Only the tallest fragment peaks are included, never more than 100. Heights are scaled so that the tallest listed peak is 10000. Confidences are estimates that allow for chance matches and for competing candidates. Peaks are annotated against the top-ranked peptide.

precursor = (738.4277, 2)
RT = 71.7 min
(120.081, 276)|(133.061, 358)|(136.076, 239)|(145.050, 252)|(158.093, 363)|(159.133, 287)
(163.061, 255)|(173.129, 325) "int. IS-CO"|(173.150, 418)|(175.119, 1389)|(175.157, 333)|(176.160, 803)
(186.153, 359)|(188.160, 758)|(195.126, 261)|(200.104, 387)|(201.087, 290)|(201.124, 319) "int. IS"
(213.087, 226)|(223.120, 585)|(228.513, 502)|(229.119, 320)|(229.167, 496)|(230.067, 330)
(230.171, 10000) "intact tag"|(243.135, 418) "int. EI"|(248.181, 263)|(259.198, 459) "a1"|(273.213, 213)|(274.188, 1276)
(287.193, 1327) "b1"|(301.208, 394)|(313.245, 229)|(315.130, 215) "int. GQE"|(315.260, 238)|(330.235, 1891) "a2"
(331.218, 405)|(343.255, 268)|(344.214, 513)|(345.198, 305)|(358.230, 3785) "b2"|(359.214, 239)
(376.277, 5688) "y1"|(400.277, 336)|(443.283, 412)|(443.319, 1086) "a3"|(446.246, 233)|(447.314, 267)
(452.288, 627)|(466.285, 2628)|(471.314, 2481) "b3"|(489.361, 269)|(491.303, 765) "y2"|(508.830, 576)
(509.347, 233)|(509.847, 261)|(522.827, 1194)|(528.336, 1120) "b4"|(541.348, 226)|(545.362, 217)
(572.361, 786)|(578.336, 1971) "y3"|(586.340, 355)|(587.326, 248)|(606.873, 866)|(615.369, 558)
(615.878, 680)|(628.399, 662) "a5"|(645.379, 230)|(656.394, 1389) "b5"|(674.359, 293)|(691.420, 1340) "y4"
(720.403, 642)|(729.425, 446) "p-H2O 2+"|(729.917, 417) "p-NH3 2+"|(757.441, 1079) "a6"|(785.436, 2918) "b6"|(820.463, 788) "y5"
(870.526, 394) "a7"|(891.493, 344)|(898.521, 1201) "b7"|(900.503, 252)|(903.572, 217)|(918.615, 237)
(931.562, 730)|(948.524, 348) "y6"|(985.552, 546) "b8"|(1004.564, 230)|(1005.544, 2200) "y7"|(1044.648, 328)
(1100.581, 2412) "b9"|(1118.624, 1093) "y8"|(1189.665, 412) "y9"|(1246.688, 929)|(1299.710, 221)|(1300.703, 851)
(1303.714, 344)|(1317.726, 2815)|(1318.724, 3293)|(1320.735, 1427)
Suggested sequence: (tmt)-GAIGQEISDK(tmt)
Posterior probability: 99%
Other possibilities: none in contention
Modified residues: a TMT 6/10/11-plex tag on the N-terminus and a TMT 6/10/11-plex tag on K10 | Chemical formula: C58[13C]8H112N14[15N]2O21 | Theoretical neutral mass: 1474.8397 Da | Error: +0.8 ppm | Matched intensity: 56% | Bonds covered: 9 of 9 | Organism: Saccharomyces cerevisiae | Specificity: one end was not made by the enzyme | Residues the ladder does not order: none

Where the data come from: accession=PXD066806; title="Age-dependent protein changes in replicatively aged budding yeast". Biological source: Saccharomyces cerevisiae. Experimental condition: strain: BY4743 (diploid); material: isolated nuclei. The peptides come from proteins digested with trypsin. The mass spectrometer used for acquisition was Q Exactive.